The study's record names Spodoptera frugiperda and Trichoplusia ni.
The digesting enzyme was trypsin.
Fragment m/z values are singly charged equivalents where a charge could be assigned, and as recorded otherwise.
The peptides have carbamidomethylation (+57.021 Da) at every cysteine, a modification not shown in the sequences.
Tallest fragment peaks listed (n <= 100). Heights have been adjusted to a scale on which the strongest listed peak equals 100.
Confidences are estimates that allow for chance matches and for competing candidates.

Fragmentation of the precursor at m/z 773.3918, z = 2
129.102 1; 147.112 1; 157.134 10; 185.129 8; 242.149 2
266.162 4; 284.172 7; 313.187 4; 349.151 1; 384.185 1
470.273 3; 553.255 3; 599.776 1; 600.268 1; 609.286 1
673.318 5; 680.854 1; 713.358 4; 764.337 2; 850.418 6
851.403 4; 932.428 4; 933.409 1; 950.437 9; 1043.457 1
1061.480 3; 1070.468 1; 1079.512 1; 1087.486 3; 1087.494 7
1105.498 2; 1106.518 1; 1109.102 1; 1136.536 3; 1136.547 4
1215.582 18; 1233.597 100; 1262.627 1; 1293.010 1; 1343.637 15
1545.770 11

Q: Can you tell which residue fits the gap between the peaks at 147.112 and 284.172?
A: That is a gap of 137.060, so it matches histidine (H) (residue mass 137.059).

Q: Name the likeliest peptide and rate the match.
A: ALQPGTQHNESVHK, confident

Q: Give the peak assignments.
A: 129.102 (y1-H2O); 147.112 (y1); 157.134 (a2); 185.129 (b2); 242.149 (int. LQ); 266.162 (y2-H2O); 284.172 (y2); 313.187 (b3); 384.185 (int. QPGT); 470.273 (y4); 713.358 (y6); 850.418 (y7); 1136.547 (y10); 1215.582 (y11-H2O); 1233.597 (y11); 1262.627 (b12); 1343.637 (y12-H2O); 1545.770 (precursor)

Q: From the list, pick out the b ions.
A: b2, b3 and b12.